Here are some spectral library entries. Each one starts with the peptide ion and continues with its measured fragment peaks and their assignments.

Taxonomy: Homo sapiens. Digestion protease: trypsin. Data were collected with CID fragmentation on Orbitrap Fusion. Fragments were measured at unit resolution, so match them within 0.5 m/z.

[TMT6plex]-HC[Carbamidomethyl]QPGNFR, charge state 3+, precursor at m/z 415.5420
230.20|5
247.26|6 [y4^2]
264.07|5
272.67|34
282.69|22
289.15|6
295.75|37 [y5^2]
314.30|30
315.21|4
327.47|6
328.20|83 [b3^2]
367.24|26 [b1]
368.23|9 [b1 13C]
372.31|6
376.31|6
383.52|4
388.60|9
389.38|4
394.57|100
395.27|24
396.35|5
397.34|9
398.34|13
399.43|14
400.51|7
401.38|4
404.35|8
406.53|26
407.31|6
409.81|38 [p-H2O^3]
410.65|6
431.33|9
436.49|6
439.73|10 [y7^2]
493.26|10 [y4]
527.26|11 [b2]
590.37|86 [y5]
591.33|17 [y5 13C]
592.32|8
655.28|19 [b3]
Match probability: 90%

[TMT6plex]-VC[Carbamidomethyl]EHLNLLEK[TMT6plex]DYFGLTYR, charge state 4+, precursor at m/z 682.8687
364.29|25
378.29|57 [b4^2]
434.93|18 [b5^2]
481.82|10
483.04|8
491.91|48 [b6^2]
534.39|10
548.31|54 [b7^2]
565.93|12
598.39|11
604.17|54 [b11^3]
605.01|16
609.36|16 [y5]
618.21|23 [b3]
655.45|10
656.44|9
658.68|15 [b12^3 or y14^3]
667.01|14
669.06|14
674.25|13
696.57|13 [y9^2]
697.48|15
755.44|26 [b4]
756.42|22 [y6]
760.09|9
761.17|59 [y10^2]
766.06|11
792.74|10
817.61|68 [y11^2]
818.55|18
858.44|26
861.42|9
874.16|53 [y12^2]
875.37|9
919.53|26 [y7]
931.18|100 [y13^2]
932.10|33
987.65|34 [y14^2]
988.41|9
1034.57|12 [y8]
Match probability: 99%